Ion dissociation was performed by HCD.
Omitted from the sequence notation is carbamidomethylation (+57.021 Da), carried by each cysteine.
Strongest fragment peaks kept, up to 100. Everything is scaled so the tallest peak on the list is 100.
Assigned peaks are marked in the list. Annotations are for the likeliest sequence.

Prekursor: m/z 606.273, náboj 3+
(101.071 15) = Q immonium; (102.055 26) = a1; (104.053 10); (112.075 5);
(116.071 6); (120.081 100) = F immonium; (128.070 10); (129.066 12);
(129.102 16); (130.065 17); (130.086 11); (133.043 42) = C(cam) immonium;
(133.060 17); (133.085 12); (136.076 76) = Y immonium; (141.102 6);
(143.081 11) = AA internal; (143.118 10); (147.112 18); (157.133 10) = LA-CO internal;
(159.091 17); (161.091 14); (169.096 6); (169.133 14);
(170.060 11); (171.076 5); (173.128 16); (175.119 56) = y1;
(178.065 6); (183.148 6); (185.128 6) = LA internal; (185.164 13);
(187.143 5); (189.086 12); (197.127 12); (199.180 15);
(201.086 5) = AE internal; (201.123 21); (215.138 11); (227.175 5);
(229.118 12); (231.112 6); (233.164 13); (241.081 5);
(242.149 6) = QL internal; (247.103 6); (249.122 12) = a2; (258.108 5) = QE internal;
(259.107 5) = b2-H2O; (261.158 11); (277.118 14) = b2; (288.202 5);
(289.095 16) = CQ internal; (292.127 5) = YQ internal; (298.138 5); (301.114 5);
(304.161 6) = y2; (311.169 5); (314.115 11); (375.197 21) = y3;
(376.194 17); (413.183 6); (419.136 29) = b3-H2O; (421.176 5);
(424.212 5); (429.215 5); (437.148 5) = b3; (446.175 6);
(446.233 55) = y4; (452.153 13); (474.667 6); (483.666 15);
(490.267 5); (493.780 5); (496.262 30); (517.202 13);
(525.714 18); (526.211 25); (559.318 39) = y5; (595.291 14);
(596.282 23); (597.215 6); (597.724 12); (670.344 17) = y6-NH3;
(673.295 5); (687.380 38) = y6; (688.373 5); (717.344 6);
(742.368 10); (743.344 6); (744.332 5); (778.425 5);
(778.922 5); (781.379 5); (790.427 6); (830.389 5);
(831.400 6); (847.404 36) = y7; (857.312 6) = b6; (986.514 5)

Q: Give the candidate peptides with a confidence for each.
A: EFCYQELCQLAAER
Estimated confidence: high

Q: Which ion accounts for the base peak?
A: The ion at m/z 120.081 is F immonium, corresponding to the immonium ion of phenylalanine.

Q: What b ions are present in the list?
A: b2, b3 and b6.

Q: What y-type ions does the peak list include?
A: y1, y2, y3, y4, y5, y6 and y7.